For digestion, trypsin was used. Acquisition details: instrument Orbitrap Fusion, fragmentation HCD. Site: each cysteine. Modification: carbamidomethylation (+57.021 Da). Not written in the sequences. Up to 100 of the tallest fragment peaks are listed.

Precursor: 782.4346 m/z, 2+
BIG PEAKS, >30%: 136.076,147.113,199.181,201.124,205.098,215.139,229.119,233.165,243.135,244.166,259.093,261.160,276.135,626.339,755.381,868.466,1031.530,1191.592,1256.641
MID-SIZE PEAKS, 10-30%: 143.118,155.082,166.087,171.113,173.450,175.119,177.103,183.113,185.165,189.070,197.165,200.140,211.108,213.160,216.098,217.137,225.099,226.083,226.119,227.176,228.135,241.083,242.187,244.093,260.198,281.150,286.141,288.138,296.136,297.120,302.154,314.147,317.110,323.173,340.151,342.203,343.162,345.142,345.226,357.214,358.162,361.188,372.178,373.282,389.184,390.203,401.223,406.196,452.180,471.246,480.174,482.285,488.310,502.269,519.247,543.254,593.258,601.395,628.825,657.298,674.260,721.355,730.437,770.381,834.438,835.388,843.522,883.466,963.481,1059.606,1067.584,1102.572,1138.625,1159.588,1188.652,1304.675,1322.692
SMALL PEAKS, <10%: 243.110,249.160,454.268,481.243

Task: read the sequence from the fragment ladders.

A precursor at m/z 782.4346 with charge 2+ means a neutral mass of 1562.855 Da.

y ions read from the C-terminal end; the starting point is water plus a proton (19.018):
y1 147.113: +128.095 = K
y2 260.198: +113.085 = L/I
y3 373.282: +113.084 = L/I
y4 488.310: +115.028 = D
y5 601.395: +113.085 = L/I
y6 730.437: +129.042 = E
y7 843.522: +113.085 = L/I
y(n) 1322.692: +479.170 = residues not identified by this step
Difference between MH+ and the last y ion: 241.17 = a gap (could be K + L/I, in either order)

The b series goes from the N-terminus, and its starting value is a proton (1.007):
b2 242.187: +241.180 = a gap (could be K + L/I, in either order)
b3 357.214: +115.027 = D
b(n) 721.355: +364.141 = residues not identified by this step
b(n) 834.438: +113.083 = L/I
b(n) 963.481: +129.043 = E
b(n) 1191.592: +228.111 = a gap (could be D + L/I, or E + V, or M + P, in either order)
b(n) 1304.675: +113.083 = L/I
Final b -> MH+ less water: 241.18 = a gap (could be K + L/I, in either order)

What the steps support is <gap 241.180>D<gap 364.141>LELDLLK; they leave the rest open. Any L could be I.

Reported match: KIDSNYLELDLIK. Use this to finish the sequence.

241.180 = KI (calculated 241.179)
364.141 = SNY (calculated 364.138)
The peptide's calculated mass is 1562.856 Da.

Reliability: firm
Explained peaks:
m/z 136.076: imm. Y
m/z 147.113: y1
m/z 242.187: b2
m/z 260.198: y2
m/z 357.214: b3
m/z 373.282: y3
m/z 488.310: y4
m/z 601.395: y5
m/z 721.355: b6
m/z 730.437: y6
m/z 834.438: b7
m/z 843.522: y7
m/z 963.481: b8
m/z 1191.592: b10
m/z 1304.675: b11
m/z 1322.692: y11
Likely co-fragmented peptide: LEVGMIVTNEPGAYIEGSHGIR (3+, m/z 781.40): y1 175.119, b2 243.135, b3 342.203, y3 345.226, y4 482.285, y6 626.339, y7 755.381, y8 868.466, y9 1031.530, y10 1102.572, y11 1159.588, y12 1256.641